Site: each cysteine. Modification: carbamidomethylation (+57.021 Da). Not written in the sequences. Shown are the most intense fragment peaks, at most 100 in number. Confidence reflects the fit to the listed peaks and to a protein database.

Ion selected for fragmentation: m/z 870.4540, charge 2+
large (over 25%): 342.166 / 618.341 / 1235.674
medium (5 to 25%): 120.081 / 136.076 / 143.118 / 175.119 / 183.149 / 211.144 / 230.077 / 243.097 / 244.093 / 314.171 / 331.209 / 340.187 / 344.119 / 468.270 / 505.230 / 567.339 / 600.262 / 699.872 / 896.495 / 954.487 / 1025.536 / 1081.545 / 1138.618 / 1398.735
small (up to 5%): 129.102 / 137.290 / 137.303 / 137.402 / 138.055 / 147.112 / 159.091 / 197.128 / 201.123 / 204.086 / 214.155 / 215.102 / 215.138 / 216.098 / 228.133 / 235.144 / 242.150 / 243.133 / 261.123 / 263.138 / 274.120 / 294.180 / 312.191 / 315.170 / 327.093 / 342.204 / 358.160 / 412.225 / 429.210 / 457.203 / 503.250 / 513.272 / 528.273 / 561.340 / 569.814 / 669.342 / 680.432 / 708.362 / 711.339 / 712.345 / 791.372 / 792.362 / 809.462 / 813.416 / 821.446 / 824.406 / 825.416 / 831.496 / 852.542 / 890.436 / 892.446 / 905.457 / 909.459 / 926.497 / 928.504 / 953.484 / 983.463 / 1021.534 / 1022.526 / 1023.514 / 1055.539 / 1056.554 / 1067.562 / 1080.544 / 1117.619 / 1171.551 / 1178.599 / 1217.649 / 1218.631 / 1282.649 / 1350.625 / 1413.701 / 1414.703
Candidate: [+27.9949]-DVVYPLESELVHGVR
Match confidence: 85%
Alternative assignments: n/a
Modifications: formylation on the N-terminus
Precursor error: +2.6 ppm
Matched intensity: 68%
Bonds covered: 11 of 14
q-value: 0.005
Matched peaks: 136.076 = imm(Y), 175.119 = y(1), 183.149 = int PL-CO, 211.144 = int PL, 215.102 = a(2), 215.138 = int LE-CO, 235.144 = int VY-CO, 243.097 = b(2), 243.133 = int LE, 261.123 = int YP, 263.138 = int VY, 314.171 = a(3), 331.209 = y(3), 340.187 = int PLE, 342.166 = b(3), 342.204 = int ELV, 468.270 = y(4), 503.250 = int YPLE, 505.230 = b(4), 513.272 = y(9)++, 567.339 = y(5), 569.814 = y(10)++, 618.341 = y(11)++, 669.342 = int PLESEL, 699.872 = y(12)++, 809.462 = y(7), 896.495 = y(8), 1025.536 = y(9), 1138.618 = y(10), 1235.674 = y(11), 1398.735 = y(12)

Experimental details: Organism of origin: Psylliodes chrysocephalus. The protease used was trypsin. MS instrument: Q Exactive | fragmentation: HCD.